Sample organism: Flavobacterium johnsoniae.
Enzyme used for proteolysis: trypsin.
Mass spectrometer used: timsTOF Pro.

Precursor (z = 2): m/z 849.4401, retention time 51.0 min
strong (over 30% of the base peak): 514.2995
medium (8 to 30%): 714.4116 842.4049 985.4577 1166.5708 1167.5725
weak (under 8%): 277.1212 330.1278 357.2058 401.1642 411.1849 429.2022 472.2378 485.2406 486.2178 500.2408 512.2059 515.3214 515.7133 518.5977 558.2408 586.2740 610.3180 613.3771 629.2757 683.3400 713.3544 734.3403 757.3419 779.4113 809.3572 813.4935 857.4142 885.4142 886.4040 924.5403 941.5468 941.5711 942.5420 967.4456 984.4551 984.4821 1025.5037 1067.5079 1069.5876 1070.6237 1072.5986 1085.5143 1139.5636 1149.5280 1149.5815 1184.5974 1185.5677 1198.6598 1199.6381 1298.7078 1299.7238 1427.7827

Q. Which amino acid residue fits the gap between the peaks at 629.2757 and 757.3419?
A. With a residue mass of 128.0586, glutamine (Q) matches the gap of 128.0662.

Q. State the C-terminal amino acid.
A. Arginine, R.

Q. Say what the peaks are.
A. 514.30 is y4 | 613.38 is y5 +V | 714.41 is y6 +T | 813.49 is y7 +V | 941.55 is y8 +Q | 1069.59 is y9 +Q | 1198.66 is y10 +E | 401.16 is b4 | 500.24 is b5 +V | 629.28 is b6 +E | 757.34 is b7 +Q | 984.46 is b9 +QV | 1085.51 is b10 +T | 1184.60 is b11 +V | 967.45 is b9-NH3 | 1067.51 is b10-H2O | 1166.57 is b11-H2O | 1167.57 is b11-NH3 | 429.20 is int. AEEV | 485.24 is int. VEQQ | 486.22 is int. EVEQ

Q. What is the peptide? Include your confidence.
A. AAEEVEQQVTVPIER
Est. probability: 99%

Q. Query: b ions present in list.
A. b4, b5, b6, b7, b9, b10 and b11.

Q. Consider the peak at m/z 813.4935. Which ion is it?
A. At m/z 813.4935: y7, corresponding to the last 7 residues (VTVPIER), charge 1+.

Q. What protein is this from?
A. Cobalt-zinc-cadmium resistance protein CzcA (SAMN05444388_11475, A0A1M5UNZ8), residues 57 to 71.